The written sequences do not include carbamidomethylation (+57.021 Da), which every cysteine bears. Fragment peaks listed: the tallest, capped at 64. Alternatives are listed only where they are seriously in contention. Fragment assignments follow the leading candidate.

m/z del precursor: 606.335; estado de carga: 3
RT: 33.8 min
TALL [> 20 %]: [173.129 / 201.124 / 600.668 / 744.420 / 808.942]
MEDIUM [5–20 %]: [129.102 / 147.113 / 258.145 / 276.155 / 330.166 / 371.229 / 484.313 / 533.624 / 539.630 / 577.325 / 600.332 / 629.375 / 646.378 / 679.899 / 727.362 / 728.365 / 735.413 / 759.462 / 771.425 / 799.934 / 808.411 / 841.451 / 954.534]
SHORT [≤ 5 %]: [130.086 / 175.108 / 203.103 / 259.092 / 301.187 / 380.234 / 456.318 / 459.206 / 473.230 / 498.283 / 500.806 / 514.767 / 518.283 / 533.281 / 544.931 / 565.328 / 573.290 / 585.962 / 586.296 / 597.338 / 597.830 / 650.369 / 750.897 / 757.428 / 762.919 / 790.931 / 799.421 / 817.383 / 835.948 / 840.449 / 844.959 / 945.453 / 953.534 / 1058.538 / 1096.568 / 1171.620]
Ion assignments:
y1+ +K	147.113
y2+ +E	276.155
y3++ +E	203.103
y4+ +L	518.283
y5+ +K	646.378
y6+ +L	759.462
y6++	380.234
y8++ +QI	500.806
y9++ +E	565.328
y10++ +K	629.375
y11++ +T	679.899
y12++ +E	744.420
y13++ +E	808.942
y13+++	539.630
y14+++ +L	577.325
b2+ +SL	201.124
b3+ +E	330.166
b4+ +E	459.206
b8+	945.453
b8++	473.230
b9+ +I	1058.538
b10+ +L	1171.620
b13++ +KLE	771.425
b14++ +E	835.948
y1-H2O+	129.102
y1-NH3+	130.086
y2-H2O+	258.145
y6-H2O++	371.229
y12-H2O++	735.413
y13-H2O++	799.934
b13-NH3++	762.919
a2+	173.129
parent-H2O+++	600.332
int. EE	259.092
int. LKLE	484.313
parent-H2O+++ iso1	600.668
Putative peptide: SLEETKEQILKLEEK
Estimated confidence: very strong
Not ruled out: n/a

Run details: Conditions of this sample: run type: standard. Tandem mass spectra were obtained by HCD. Material: synthetic peptides.